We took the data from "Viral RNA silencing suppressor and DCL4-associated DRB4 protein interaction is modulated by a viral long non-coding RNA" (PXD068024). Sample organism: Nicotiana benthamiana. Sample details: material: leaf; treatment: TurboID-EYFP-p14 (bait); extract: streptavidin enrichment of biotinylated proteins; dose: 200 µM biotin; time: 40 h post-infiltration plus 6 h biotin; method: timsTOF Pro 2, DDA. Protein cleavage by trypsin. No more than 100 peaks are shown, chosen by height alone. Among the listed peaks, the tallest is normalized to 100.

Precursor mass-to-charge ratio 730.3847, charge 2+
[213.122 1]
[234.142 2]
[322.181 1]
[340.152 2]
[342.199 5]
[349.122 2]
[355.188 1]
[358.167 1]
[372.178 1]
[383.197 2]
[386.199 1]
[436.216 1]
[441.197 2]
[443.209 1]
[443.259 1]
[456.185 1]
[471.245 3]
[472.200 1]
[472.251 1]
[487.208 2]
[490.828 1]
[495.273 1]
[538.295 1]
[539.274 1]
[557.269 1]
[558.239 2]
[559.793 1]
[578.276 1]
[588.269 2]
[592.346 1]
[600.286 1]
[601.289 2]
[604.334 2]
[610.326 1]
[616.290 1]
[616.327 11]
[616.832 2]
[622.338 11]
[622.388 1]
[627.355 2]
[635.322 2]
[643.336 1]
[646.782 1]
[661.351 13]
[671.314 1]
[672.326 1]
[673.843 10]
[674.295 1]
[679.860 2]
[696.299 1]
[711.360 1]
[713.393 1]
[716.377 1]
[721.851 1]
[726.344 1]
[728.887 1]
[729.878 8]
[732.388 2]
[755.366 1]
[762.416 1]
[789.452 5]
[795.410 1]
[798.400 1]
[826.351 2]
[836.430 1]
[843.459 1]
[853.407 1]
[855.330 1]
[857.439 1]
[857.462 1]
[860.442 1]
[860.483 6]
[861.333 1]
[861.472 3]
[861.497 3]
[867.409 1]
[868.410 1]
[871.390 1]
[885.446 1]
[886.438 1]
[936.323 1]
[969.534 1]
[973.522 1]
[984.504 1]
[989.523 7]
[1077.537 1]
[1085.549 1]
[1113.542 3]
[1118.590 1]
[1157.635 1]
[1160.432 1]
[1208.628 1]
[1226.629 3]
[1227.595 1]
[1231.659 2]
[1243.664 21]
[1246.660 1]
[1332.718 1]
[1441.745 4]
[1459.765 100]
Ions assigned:
234.142	y2+
342.199	b3+
372.178	int(LEE)
471.245	b4+
472.251	b4+ isotope
495.273	y9++
557.269	b10++
559.793	y10++
600.286	b5+
604.334	y5+
616.327	y11++
616.832	y11++ isotope
643.336	y6-H2O+
661.351	y6+
671.314	b6+
673.843	y12++
789.452	y7+
843.459	y8-NH3+
860.483	y8+
984.504	b9+
989.523	y9+
1085.549	a10+
1113.542	b10+
1118.590	y10+
1208.628	b11-H2O+
1226.629	b11+
1231.659	y11+
1459.765	prec+
Sequence: IDLEEAKGQEISK
Assignment confidence: 0.99
Mods: none; Formula: C62H106N16O24; Monoisotopic mass: 1458.7566 Da; Error: -1.2 ppm; Matched intensity: 59%; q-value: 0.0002; Precursor neutral mass: 1458.755 Da; Order taken from the database: S12-K13